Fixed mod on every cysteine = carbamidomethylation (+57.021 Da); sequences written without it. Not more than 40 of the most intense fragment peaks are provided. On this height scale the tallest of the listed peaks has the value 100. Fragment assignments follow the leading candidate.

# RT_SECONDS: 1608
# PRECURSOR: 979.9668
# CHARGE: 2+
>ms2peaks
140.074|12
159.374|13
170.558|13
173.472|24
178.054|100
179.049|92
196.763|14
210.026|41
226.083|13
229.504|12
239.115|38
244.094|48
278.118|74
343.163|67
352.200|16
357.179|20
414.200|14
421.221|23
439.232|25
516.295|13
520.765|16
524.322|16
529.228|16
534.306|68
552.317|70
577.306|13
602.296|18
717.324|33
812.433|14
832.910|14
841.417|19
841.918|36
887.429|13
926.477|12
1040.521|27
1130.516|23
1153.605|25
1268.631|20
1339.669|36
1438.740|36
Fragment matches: 179.049 is y1 | 226.083 is internal NE-H2O | 239.115 is b2 | 244.094 is internal NE | 278.118 is y2 | 343.163 is internal NID | 352.200 is b3 | 414.200 is internal NIDA | 421.221 is b4-H2O | 439.232 is b4 | 520.765 is b9++ | 524.322 is a5 | 534.306 is b5-H2O | 552.317 is b5 | 577.306 is b10++ | 602.296 is internal PYNNI | 717.324 is internal PYNNID | 812.433 is b7 | 832.910 is b15-NH3++ | 841.417 is b15++ | 841.918 is b15++ 13C | 926.477 is b8 | 1040.521 is b9 | 1153.605 is b10 | 1268.631 is b11 | 1339.669 is b12 | 1438.740 is b13
Top candidate: HTISLPYNNIDAVNEVC (almost certain)
PTMs: only the fixed ones | Molecular formula: C84H131N23O29S | Theoretical neutral mass: 1957.9204 Da | Explained intensity: 74% | Species: Kuenenia stuttgartiensis | Observed mass: 1957.919 Da

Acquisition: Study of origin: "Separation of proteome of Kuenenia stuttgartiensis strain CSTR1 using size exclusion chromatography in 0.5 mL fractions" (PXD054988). The sample comes from Candidatus Kuenenia stuttgartensis. The sample: run type: fraction series; strain: CSTR1; material: cell extract; extract: size exclusion fraction F17 (0.5 mL); fraction: F17. Protease for the digest: trypsin. Run on Orbitrap Fusion, fragmented with HCD.